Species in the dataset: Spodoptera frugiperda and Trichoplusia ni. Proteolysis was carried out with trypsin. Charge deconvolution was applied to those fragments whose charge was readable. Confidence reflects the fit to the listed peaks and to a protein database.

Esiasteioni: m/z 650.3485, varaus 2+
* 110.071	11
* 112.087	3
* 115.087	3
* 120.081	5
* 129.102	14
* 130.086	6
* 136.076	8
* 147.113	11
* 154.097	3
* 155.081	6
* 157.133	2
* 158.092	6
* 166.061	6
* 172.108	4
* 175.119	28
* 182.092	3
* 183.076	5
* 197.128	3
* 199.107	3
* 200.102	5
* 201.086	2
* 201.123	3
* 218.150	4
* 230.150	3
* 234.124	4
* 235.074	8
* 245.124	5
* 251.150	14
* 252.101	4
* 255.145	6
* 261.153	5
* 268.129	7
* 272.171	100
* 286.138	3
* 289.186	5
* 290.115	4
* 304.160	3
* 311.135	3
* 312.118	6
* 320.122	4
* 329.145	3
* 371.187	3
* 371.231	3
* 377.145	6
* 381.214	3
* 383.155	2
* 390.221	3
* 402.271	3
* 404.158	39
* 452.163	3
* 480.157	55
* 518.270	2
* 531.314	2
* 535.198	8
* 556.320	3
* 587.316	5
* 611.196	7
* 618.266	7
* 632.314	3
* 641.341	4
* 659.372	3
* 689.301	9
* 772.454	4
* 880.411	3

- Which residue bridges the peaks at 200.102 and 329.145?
  The distance between the peaks is 129.043, which fits the residue mass of glutamate (E), 129.043.

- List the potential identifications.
  QAEAQLQEIAAK
Conf.: 99%
Lower-ranked matches: nothing close

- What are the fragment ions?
  129.102: y1-H2O, 130.086: y1-NH3, 147.113: y1, 172.108: a2, 182.092: b2-H2O, 183.076: b2-NH3, 200.102: b2, 201.123: y2-NH3, 218.150: y2, 289.186: y3, 311.135: b3-H2O, 312.118: b3-NH3, 329.145: b3, 383.155: b4-NH3, 402.271: y4, 531.314: y5, 641.341: precursor-H2O^2, 659.372: y6, 772.454: y7, 880.411: b8-H2O

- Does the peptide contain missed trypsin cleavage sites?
  Zero.

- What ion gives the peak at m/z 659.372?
  At m/z 659.372: y6, corresponding to the last 6 residues (QEIAAK), charge 1+.

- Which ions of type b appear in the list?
  b2 and b3.